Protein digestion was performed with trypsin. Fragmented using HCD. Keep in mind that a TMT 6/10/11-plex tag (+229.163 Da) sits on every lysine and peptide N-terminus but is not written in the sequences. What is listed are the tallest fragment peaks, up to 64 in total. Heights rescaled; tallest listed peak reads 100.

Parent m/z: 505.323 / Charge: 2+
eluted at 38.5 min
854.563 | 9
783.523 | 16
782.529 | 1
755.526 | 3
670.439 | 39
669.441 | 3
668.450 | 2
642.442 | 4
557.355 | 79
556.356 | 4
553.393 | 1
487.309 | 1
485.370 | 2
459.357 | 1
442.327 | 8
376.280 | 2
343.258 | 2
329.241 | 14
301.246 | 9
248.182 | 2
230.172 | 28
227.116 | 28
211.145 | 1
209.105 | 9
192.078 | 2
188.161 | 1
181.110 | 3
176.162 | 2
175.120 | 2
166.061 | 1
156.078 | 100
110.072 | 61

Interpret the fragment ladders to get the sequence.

The 2+ precursor ion, m/z 505.323, has neutral mass 1008.631 Da.

The b ions, taken from the N-terminus, build up from a proton (1.007):
b1 329.241: +328.234 = V with the terminal +229.16
b2 442.327: +113.086 = L/I
b3 557.355: +115.028 = D
b4 670.439: +113.084 = L/I
b5 783.523: +113.084 = L/I
b6 854.563: +71.040 = A
From: last b ion; to: whole peptide (MH+ - H2O); difference: 137.07 = H

We match the spectrum to VLDLIAH, calculated mass 1008.617 Da. Note that the steps do not separate L from I.

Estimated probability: 0.99
Assigned peaks: 156.078 = y1, 227.116 = y2, 329.241 = b1, 442.327 = b2, 557.355 = b3, 670.439 = b4, 783.523 = b5, 854.563 = b6, 209.105 = y2-18, 301.246 = a1, 642.442 = a4, 755.526 = a5, 110.072 = H immonium, 230.172 = whole tag